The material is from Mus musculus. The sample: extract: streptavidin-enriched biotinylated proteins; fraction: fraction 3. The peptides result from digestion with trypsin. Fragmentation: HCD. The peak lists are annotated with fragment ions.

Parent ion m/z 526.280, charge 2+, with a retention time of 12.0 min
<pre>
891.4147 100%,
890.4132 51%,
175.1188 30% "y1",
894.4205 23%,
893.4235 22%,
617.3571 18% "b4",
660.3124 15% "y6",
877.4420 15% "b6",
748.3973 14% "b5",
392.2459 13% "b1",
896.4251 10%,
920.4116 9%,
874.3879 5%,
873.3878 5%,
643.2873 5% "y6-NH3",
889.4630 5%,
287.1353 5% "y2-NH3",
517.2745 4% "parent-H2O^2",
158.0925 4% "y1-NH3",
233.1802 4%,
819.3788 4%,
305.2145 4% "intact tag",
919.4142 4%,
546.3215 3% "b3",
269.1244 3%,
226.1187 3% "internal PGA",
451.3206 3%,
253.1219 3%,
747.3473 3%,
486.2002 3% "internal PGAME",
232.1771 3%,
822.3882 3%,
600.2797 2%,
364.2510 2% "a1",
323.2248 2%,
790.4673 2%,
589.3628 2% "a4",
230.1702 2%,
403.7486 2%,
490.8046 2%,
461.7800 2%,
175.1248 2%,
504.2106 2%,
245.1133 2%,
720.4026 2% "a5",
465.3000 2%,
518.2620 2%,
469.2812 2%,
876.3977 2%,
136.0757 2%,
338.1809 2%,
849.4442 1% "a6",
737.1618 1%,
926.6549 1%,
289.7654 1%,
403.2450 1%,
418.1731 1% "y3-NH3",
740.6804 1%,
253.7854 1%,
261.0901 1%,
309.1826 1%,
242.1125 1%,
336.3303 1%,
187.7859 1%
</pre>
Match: [TMTpro]-SPGAMER
Conf.: fairly high
Competing matches: n/a
Mods: a TMTpro tag on the N-terminus | Calculated monoisotopic mass: 1050.5453 Da | Bond coverage: 5 of 6 | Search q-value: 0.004 | Observed mass: 1050.545 Da | Order not shown by the fragments: P2-G3